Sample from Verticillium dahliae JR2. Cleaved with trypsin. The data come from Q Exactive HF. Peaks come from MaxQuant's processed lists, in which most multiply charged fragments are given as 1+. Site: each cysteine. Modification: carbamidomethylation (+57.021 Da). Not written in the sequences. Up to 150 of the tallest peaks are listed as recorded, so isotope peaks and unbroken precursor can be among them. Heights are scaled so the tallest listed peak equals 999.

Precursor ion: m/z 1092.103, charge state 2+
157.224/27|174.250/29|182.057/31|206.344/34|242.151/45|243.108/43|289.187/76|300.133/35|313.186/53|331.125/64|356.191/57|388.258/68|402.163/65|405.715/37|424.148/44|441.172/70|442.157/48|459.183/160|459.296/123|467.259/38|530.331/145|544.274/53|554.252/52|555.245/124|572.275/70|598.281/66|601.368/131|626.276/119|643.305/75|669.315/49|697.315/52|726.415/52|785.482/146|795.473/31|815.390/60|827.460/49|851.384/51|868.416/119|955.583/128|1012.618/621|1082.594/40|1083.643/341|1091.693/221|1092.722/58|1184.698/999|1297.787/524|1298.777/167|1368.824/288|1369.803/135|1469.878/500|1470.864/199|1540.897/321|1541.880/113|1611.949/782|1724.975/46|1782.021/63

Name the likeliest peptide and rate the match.
SENAGIAATAITAGGIALAAAVAAK
P(correct): 99%
Other contenders: none found

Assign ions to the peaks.
* 289.187 = y3 +AAK
* 388.258 = y4 +V
* 459.296 = y5 +A
* 530.331 = y6 +A
* 601.368 = y7 +A
* 785.482 = y9 +AL
* 955.583 = y11 +GI
* 1012.618 = y12 +G
* 1083.643 = y13 +A
* 1184.698 = y14 +T
* 1297.787 = y15 +I
* 1368.824 = y16 +A
* 1469.878 = y17 +T
* 1540.897 = y18 +A
* 1611.949 = y19 +A
* 331.125 = b3 +SEN
* 402.163 = b4 +A
* 459.183 = b5 +G
* 572.275 = b6 +I
* 643.305 = b7 +A
* 815.390 = b9 +AT
* 441.172 = b5-H2O
* 442.157 = b5-NH3
* 554.252 = b6-H2O
* 555.245 = b6-NH3
* 626.276 = b7-NH3
* 697.315 = b8-NH3
* 868.416 = b10-H2O
* 544.274 = a6
* 242.151 = int(AGI)
* 243.108 = int(NAG)
* 313.186 = int(AGIA)
* 356.191 = int(NAGI)

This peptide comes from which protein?
AMP-activated protein kinase glycogen-binding domain-containing protein (BJF96_g7066, A0AA45AK35), residues 321 to 345; number of other genes with the same peptide: 1.

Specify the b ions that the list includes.
b3, b4, b5, b6, b7 and b9.

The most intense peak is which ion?
The identity of the m/z 1184.698 peak is y14: the last 14 residues (TAGGIALAAAVAAK), charge 1+.